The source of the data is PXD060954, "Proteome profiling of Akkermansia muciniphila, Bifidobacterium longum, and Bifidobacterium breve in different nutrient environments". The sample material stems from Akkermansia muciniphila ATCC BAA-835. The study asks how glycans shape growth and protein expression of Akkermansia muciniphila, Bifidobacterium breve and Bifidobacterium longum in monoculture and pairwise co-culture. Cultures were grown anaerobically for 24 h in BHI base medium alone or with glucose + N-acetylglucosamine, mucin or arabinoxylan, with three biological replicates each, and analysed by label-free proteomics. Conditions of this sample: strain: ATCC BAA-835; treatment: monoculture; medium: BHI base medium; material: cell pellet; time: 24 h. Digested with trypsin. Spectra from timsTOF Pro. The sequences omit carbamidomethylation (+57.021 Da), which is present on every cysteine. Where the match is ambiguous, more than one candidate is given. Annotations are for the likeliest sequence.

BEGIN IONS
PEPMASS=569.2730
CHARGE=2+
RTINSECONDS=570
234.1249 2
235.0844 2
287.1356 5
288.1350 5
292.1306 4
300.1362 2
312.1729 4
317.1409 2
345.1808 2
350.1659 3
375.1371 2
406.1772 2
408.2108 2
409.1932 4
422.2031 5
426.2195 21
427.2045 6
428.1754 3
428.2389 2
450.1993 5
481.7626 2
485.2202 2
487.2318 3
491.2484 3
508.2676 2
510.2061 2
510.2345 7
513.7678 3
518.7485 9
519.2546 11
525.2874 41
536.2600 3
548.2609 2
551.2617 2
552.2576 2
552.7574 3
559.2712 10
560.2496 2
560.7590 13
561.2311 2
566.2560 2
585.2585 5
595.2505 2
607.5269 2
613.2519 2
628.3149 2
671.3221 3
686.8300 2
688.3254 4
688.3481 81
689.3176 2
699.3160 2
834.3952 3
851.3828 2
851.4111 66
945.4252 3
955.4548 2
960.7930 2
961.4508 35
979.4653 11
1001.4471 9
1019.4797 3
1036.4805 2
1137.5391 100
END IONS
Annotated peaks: {"y2 +HR": 312.1729, "y3 +N": 426.2195, "y4 +V": 525.2874, "y5 +Y": 688.3481, "y6 +Y": 851.4111, "y7 +Q": 979.4653, "y8 +G": 1036.4805, "y8++": 518.7485, "b3 +TGQ": 287.1356, "b4 +Y": 450.1993, "b5 +Y": 613.2519, "y3-H2O": 408.2108, "y3-NH3": 409.1932, "y4-NH3": 508.2676, "y5-NH3": 671.3221, "y6-NH3": 834.3952, "y8-NH3": 1019.4797, "y8-NH3++": 510.2345, "b5-H2O": 595.2505, "b8-H2O": 945.4252, "a4": 422.2031, "parent-NH3++": 560.7590, "parent": 1137.5391, "y8++ M+1": 519.2546}
Shortlist:
1) TGQYYVNHR - confident
Mods: none; Formula: C50H72N16O15; Calculated monoisotopic mass: 1136.5363 Da; Precursor mass error: -4.3 ppm; Share of listed intensity explained: 73%; Bonds covered: 7 of 8; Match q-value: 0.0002; Protein match: Small ribosomal subunit protein uS2 (rpsB, B2UPX6); Position in protein: 87-95; Organism: Akkermansia muciniphila